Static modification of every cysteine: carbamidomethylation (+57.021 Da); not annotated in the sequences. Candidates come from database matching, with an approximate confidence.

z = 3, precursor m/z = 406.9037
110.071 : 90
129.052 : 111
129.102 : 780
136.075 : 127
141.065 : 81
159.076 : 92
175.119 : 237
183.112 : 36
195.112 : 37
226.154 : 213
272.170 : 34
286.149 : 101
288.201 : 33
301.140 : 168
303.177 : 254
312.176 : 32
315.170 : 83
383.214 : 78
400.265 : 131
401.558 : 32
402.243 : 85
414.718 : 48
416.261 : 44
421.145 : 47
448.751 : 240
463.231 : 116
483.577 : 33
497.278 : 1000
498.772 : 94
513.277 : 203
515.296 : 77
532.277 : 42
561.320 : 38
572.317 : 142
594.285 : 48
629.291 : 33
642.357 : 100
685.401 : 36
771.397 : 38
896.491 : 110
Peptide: PKPPNLGDKPR (0.99)
PTMs: none | Chemical formula: C54H91N17O15 | Calculated monoisotopic mass: 1217.6881 Da | Error: +1.0 ppm | Matched intensity: 46% | Backbone bonds with an ion: 9 of 10 | Protein's organism: Homo sapiens | Order not shown by the fragments: P4-N5
Assignments:
y1 175.119
internal PP 195.112
b2 226.154
y2 272.170
y3 400.265
b4-H2O 402.243
y8^2 448.751
y9^2 497.278
y4 515.296
y10^2 561.320
y5 572.317
internal PPNLGD 594.285
y6 685.401
y8 896.491

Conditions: Organism of origin: Homo sapiens. The fragmentation method was HCD.